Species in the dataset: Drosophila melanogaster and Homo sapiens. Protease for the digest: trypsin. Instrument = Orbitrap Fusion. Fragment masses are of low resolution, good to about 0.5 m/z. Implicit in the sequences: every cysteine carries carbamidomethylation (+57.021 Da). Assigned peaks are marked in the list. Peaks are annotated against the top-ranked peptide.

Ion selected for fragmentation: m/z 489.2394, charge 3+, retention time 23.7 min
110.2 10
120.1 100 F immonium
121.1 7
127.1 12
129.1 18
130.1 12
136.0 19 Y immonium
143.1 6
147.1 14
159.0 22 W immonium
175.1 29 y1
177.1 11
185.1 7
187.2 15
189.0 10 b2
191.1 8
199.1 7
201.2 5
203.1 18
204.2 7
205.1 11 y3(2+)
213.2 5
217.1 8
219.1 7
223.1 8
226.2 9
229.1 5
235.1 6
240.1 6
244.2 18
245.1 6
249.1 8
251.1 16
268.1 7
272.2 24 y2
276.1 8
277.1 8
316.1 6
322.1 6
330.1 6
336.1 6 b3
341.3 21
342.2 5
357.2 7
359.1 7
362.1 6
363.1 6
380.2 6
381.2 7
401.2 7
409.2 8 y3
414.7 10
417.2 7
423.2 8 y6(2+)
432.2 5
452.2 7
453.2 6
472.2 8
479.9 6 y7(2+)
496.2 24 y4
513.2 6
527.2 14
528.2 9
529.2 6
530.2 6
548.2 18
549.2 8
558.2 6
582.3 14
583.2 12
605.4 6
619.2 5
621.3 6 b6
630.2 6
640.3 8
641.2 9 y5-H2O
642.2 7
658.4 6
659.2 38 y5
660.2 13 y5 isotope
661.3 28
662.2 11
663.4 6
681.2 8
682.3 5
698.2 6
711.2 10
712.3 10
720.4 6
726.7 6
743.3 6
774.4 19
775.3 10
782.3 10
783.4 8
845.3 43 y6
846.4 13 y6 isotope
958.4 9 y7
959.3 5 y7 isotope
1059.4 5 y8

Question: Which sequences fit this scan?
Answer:
  MGFATLWYSHPR | 0.99

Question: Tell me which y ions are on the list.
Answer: y1, y2, y3, y4, y5, y6, y7 and y8.

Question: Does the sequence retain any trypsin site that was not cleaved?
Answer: No site was missed.

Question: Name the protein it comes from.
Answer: Small ribosomal subunit protein uS14 (RpS29, Q9VH69, Drosophila melanogaster), residues 1 to 12; number of other genes with the same peptide: 1.

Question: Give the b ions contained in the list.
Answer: b2, b3 and b6.